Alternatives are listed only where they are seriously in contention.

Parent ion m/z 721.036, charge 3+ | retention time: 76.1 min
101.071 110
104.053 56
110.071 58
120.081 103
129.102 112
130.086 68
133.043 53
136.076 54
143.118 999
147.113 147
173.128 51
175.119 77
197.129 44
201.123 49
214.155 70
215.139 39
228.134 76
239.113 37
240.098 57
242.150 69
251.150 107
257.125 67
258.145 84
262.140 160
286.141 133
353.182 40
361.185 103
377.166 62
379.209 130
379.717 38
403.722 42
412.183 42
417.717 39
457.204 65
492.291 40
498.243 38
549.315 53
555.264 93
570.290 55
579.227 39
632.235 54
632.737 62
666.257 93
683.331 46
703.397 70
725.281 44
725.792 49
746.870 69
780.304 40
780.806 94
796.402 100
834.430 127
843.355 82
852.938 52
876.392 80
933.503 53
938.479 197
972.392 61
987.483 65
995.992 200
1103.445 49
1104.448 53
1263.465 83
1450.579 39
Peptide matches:
1) [Carbamidomethyl]-IDGNLVVRPYTPISSDDDK	0.85
Modifications: carbamidomethylation on the N-terminus; Molecular formula: C93H149N25O34; Calculated monoisotopic mass: 2160.0699 Da; Matched intensity: 54%; Source protein: NADH-cytochrome b5 reductase 3 (CYB5R3, P00387); Protein's organism: Homo sapiens; Neutral mass: 2160.086 Da; Order not fixed by the main ion series: G3-N4, V7-T11, P12-I13, S15-D16
Interpreted peaks:
101.071 110 unknown
104.053 56 unknown
110.071 58 unknown
120.081 103 unknown
129.102 112 y1-H2O
130.086 68 y1-NH3
133.043 53 unknown
136.076 54 Y immonium
143.118 999 a1
147.113 147 y1
173.128 51 internal IS-CO
175.119 77 unknown
197.129 44 unknown
201.123 49 internal IS
214.155 70 unknown
215.139 39 unknown
228.134 76 internal NL
239.113 37 unknown
240.098 57 unknown
242.150 69 unknown
251.150 107 unknown
257.125 67 unknown
258.145 84 a2
262.140 160 y2
286.141 133 b2
353.182 40 unknown
361.185 103 unknown
377.166 62 y3
379.209 130 unknown
379.717 38 unknown
403.722 42 unknown
412.183 42 unknown
417.717 39 unknown
457.204 65 b4
492.291 40 unknown
498.243 38 unknown
549.315 53 unknown
555.264 93 unknown
570.290 55 b5
579.227 39 y5
632.235 54 unknown
632.737 62 unknown
666.257 93 y6
683.331 46 unknown
703.397 70 unknown
725.281 44 unknown
725.792 49 unknown
746.870 69 y13++
780.304 40 unknown
780.806 94 unknown
796.402 100 y14++
834.430 127 unknown
843.355 82 unknown
852.938 52 y15++
876.392 80 y8
933.503 53 unknown
938.479 197 y17++
972.392 61 unknown
987.483 65 y18-NH3++
995.992 200 y18++
1103.445 49 unknown
1104.448 53 unknown
1263.465 83 unknown
1450.579 39 unknown

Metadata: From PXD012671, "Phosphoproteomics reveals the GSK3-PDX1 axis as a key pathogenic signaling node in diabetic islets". Species listed for the study: Homo sapiens and Mus musculus. Sample conditions: material: pancreatic islets. Proteolysis: trypsin. Measured on Q Exactive (HCD).